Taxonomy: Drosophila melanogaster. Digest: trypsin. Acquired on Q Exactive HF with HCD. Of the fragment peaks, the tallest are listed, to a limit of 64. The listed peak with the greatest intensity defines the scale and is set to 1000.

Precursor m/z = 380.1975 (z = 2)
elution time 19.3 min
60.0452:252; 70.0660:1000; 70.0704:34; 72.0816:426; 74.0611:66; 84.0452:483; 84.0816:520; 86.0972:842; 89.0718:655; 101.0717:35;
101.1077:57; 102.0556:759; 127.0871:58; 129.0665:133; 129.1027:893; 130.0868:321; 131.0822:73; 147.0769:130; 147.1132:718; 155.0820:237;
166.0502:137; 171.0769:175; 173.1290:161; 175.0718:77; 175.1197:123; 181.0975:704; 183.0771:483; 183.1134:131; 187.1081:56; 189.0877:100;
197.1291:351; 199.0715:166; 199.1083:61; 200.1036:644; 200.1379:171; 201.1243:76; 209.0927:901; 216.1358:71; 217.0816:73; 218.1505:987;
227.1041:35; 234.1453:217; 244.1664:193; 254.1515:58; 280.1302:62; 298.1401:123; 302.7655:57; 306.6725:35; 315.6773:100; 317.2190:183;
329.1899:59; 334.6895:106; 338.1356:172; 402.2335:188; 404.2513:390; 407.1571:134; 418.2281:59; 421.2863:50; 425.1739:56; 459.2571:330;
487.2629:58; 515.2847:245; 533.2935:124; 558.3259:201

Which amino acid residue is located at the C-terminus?
K (lysine).

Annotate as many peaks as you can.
[(147.1132, "y1"), (218.1505, "y2"), (317.2190, "y3"), (404.2513, "y4"), (533.2935, "y5"), (315.6773, "y6^2"), (227.1041, "b2"), (129.1027, "y1-H2O"), (130.0868, "y1-NH3"), (200.1379, "y2-H2O"), (201.1243, "y2-NH3"), (515.2847, "y5-H2O"), (306.6725, "y6-H2O^2"), (209.0927, "b2-H2O"), (338.1356, "b3-H2O"), (102.0556, "a1"), (199.1083, "a2"), (60.0452, "immonium S"), (70.0660, "immonium P"), (72.0816, "immonium V"), (84.0452, "immonium E-H2O"), (84.0816, "immonium K-NH3"), (101.1077, "immonium K")]

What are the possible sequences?
EPESVAK - 99%

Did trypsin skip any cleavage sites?
No missed cleavages.

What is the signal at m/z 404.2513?
The peak at m/z 404.2513 is y4: the last 4 residues (SVAK), charge 1+.